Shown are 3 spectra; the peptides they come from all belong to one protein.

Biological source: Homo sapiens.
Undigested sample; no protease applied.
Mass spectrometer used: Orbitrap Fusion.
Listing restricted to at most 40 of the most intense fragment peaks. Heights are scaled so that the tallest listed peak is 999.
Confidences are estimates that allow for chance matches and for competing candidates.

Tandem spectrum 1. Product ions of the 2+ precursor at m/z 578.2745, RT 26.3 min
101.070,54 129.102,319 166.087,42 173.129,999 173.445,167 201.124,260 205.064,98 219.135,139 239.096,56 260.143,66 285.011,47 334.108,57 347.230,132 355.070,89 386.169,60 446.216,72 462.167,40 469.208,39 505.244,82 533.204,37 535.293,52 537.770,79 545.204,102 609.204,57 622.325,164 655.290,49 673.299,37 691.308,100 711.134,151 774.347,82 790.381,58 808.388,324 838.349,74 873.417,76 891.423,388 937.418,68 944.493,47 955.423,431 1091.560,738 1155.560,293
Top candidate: TVM[Oxidation]GESGMKTV (firm, 99%)
Ions assigned: 173.129 [a2+], 201.124 [b2+], 205.064 [internal-M[Oxidation]G], 219.135 [y2+], 260.143 [internal-MK], 334.108 [internal-M[Oxidation]GE], 347.230 [y3+], 469.208 [b9++], 535.293 [y5+], 622.325 [y6+], 790.381 [y8-H2O+], 808.388 [y8+], 873.417 [b9-CH4SO+], 891.423 [y9-CH4SO+], 937.418 [b9+], 955.423 [y9+]

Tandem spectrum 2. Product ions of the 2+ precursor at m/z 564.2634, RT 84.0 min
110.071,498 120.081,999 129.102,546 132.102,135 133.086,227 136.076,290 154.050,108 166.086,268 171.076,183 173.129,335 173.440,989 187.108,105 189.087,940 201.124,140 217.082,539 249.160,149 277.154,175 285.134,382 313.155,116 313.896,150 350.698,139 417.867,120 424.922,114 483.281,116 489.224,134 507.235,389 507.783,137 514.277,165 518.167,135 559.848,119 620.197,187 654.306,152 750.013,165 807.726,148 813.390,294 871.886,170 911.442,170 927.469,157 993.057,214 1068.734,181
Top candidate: SESAVFHGFF (firm, 99%)
Ions assigned: 110.071 [imm H], 120.081 [imm F], 166.086 [y1+], 189.087 [a2+], 217.082 [b2+], 313.155 [y2+], 489.224 [y4-H2O+], 507.235 [y4+], 654.306 [y5+], 911.442 [y8+]

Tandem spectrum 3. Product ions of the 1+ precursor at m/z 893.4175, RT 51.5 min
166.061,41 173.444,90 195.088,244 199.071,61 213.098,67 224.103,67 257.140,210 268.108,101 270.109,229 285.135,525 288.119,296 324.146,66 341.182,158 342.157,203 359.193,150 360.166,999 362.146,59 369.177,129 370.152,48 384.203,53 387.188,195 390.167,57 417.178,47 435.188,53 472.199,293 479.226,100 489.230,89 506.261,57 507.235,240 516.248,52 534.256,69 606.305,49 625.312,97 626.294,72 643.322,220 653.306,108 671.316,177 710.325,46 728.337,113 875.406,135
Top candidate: ESAVFHGF (firm, 99%)
Ions assigned: 195.088 [internal-HG], 257.140 [internal-FH-CO], 285.135 [internal-FH], 288.119 [b3+], 342.157 [y3-H2O+], 359.193 [a4+], 360.166 [y3+], 369.177 [b4-H2O+], 384.203 [internal-VFH], 387.188 [b4+], 506.261 [a5+], 507.235 [y4+], 516.248 [b5-H2O+], 534.256 [b5+], 606.305 [y5+], 643.322 [a6+], 653.306 [b6-H2O+], 671.316 [b6+], 710.325 [b7-H2O+], 728.337 [b7+], 875.406 [precursor-H2O+]

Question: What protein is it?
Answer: Integrin alpha-3 (ITGA3, P26006).

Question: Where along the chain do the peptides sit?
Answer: SESAVFHGFF (534-543), ESAVFHGF (535-542), TVMGESGMKTV (778-788).

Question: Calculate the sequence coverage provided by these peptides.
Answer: The sequence coverage is 21 of 1051 residues, equal to 2%.